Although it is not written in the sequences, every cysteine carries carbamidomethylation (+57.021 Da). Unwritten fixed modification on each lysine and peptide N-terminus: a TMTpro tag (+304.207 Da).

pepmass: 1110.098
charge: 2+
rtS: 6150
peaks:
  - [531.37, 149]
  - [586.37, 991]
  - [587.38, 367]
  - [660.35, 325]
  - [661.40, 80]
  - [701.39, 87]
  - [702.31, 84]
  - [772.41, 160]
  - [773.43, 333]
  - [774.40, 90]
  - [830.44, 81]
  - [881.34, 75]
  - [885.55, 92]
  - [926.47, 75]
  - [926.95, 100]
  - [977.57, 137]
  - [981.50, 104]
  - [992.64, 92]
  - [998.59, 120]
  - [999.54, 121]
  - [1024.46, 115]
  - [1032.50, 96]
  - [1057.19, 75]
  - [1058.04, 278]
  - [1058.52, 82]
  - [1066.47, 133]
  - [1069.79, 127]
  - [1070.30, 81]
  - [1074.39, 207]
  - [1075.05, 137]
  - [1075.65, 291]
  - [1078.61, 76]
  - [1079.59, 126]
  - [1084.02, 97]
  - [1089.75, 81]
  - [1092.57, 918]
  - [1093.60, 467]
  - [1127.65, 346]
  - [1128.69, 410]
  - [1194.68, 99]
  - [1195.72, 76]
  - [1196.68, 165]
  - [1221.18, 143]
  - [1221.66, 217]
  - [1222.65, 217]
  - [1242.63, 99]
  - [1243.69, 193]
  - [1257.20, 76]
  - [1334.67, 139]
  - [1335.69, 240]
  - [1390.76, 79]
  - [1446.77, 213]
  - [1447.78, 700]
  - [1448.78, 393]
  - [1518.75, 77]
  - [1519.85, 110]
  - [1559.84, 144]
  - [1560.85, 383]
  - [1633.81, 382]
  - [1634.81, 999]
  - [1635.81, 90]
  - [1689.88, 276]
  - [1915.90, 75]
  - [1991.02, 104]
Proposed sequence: PEELGFDELLADGGLIAR (0.99)
Formula: C93[13C]7H160N22[15N]2O32 | Matched intensity: 53% | Organism: Streptomyces formicae | Precursor neutral mass: 2218.181 Da
Matched peaks: 586.37 y6; 701.39 y7; 772.41 y8; 885.55 y9; 998.59 y10; 1127.65 y11; 1242.63 y12; 1446.77 y14; 1559.84 y15; 531.37 b2; 660.35 b3; 773.43 b4; 830.44 b5; 977.57 b6; 1092.57 b7; 1221.66 b8; 1334.67 b9; 1447.78 b10; 1518.75 b11; 1633.81 b12; 981.50 y10-NH3; 587.38 y6+i; 661.40 b3+i; 774.40 b4+i; 1093.60 b7+i; 1448.78 b10+i

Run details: organism=Streptomyces formicae. Sample conditions: material: whole-cell biomass; medium: SFM agar; time: 5 days growth. The protease used was trypsin. The measurements used Orbitrap Eclipse as the mass spectrometer and CID for fragmentation. Expect fragment mass errors of up to 0.5 m/z.